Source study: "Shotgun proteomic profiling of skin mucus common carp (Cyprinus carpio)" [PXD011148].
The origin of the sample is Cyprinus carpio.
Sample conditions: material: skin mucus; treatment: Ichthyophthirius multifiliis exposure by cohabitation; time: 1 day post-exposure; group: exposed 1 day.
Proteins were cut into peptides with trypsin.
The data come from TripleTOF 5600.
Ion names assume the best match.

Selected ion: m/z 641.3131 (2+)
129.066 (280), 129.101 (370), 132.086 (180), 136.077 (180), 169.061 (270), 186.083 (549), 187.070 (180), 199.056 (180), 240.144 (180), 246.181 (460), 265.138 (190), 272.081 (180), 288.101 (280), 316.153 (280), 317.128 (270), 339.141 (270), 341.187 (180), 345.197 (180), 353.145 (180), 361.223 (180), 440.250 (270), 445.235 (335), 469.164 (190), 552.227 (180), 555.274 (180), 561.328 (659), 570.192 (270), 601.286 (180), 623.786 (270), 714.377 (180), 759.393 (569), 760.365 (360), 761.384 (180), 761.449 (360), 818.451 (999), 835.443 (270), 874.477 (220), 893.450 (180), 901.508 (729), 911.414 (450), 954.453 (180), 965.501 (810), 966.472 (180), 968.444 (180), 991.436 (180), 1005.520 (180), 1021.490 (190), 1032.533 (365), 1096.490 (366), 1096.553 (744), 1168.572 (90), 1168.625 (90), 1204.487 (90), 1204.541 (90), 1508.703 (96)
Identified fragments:
246.181 → y2 +VK
561.328 → y5 +TVD
761.449 → y7 +TV
818.451 → y8 +G
965.501 → y9 +M[+15.9949]
1096.553 → y10 +M
317.128 → b3 +GQM
129.101 → y1-H2O
901.508 → y9-CH4SO
169.061 → b2-NH3
316.153 → TVD internal
Hits: {"GQMM[+15.9949]GTVTVDVK": 0.99}
Calculated mass: 1280.6105 Da; Matched intensity: 37%; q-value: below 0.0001; Neutral mass: 1280.612 Da; Residues the ladder does not order: G1-Q2, T6-V7, T8-D10, V11-K12